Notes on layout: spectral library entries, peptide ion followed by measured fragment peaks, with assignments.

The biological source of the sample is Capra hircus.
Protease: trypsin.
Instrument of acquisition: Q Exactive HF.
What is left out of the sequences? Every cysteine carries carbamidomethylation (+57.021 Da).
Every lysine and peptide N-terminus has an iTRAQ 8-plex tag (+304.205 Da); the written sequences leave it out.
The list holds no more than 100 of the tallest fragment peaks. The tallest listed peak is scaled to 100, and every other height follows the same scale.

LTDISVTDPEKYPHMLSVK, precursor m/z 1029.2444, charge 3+
110.071 10 imm. H
124.224 7
138.055 13
139.087 20
141.093 28
141.105 10
143.109 15
145.101 41
147.110 41
149.116 18
157.097 13
159.104 11
187.128 10
201.126 12
201.182 74
203.184 84
205.191 36
207.090 9
219.194 48
221.194 31
223.201 20
227.416 19
232.612 9
235.120 30
304.229 12
305.210 29 intact tag
366.160 13 internal PHM
390.298 15 a1
418.293 65 b1
441.220 11
451.311 50 y1
472.270 10
491.346 9 a2
519.338 13 b2
550.386 12 y2
590.342 18
616.358 11 b3-H2O
634.368 100 b3
637.412 30 y3
659.397 19 internal PEK
671.349 9
747.443 21 b4
750.493 14 y4
816.475 21 b5-H2O
822.466 23 internal PEKY
834.484 23 b5
881.547 21 y5
904.999 10
915.535 16 b6-H2O
933.558 14 b6
969.062 17 y11++
969.552 25
1016.588 10 b7-H2O
1034.594 12 b7
1108.546 9
1115.657 35 y7
1149.631 51 b8
1213.618 10
1260.948 9
1462.588 11
1632.900 14
2130.487 11
2885.725 12
Assignment confidence: 99%

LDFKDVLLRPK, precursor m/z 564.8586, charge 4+
101.071 4
102.055 5
103.088 4
110.071 17
112.087 5 imm. R-NH3
128.062 6
129.102 9
139.087 8
141.091 22
141.104 10
143.108 16
145.101 32
147.109 35
149.116 9
153.108 14
157.097 12
159.104 33
163.112 33
165.117 19
185.165 4
187.108 4
201.182 100
203.184 71
205.191 29
215.122 6
219.193 56
221.194 35
223.201 15
226.119 5
227.418 6
253.167 7
274.687 8 y2++
304.227 9
305.210 35 intact tag
323.220 5
390.298 6 a1
404.276 10
418.294 31 b1
440.282 7
451.314 41 y1
452.245 6
462.268 4
465.824 6 y5++
515.356 43 y6++
528.314 4
533.320 59 b2
548.372 42 y2
572.870 20 y7++
575.371 20 y9+++
581.346 4
608.712 6
613.726 6 y10+++
613.858 11
614.361 41 b5++
614.855 14
649.890 4
651.411 28
652.392 6 a3
661.379 7
663.897 16 b6++
679.086 6
679.411 13
680.085 15
680.405 12
687.442 7 y3-NH3
695.407 11
697.423 7
698.099 8
699.440 18
703.435 5
704.105 5
704.454 9
705.444 10
710.452 9
720.437 9 b7++
725.504 8
753.467 5
760.456 7
789.497 6
817.554 6 y4
824.505 9
866.509 6
867.515 9
883.601 4
887.601 5
893.551 5
895.045 6 b10-NH3++
896.558 11
905.559 7
923.509 12
930.648 7 y5
973.605 6
974.094 5
976.611 10
979.603 5
1009.537 5
1022.582 5
1029.702 10 y6
1144.734 11 y7
1647.997 8
Assignment confidence: 99%

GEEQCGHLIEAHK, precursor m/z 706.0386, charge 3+
110.071 56 imm. H
139.087 17
141.092 24
141.104 8
143.104 13
145.100 22
147.109 41
149.117 17
157.097 7
159.104 16
163.112 12
165.118 8
167.094 7
171.020 5
175.119 5
186.104 5
200.182 4
201.182 76
202.182 7
203.184 62
205.190 40
219.193 43
220.192 5
221.195 36
223.201 18
227.411 5
233.131 4
294.692 5 y2++
305.208 25 intact tag
362.229 10 b1
364.240 5
374.232 16
388.284 4
392.241 30
409.201 6
412.181 4
450.312 10
451.314 91 y1
491.276 8 b2
492.304 5
502.289 6
520.302 23
537.331 5
537.748 32
544.237 7
551.746 25 b7++
564.400 36
588.372 11 y2
594.301 5
608.291 11 b8++
617.321 5
620.313 6 b3
634.329 10
635.327 52
659.415 6 y3
663.470 9
697.411 11
697.902 6
721.370 6
731.357 9 b4-NH3
732.341 5
748.367 21 b4
749.370 83
750.358 6
777.506 18
788.452 5 y4
802.427 5
803.420 6
819.428 4
820.442 28
830.435 12
847.446 11
848.439 79
892.535 9
901.535 7 y5
908.409 7 b5
933.524 5
943.507 9
960.530 7
961.526 41
965.424 25 b6
978.538 6
1020.598 6
1089.628 13
1090.594 8
1102.511 6
1106.628 15
1107.629 100
1189.626 8
1191.634 9
1193.639 13
1245.695 4
1246.694 4
1247.713 14
1251.728 9
1253.722 4
1263.718 7
1265.715 15
1269.738 12
1271.755 10
Assignment confidence: 99%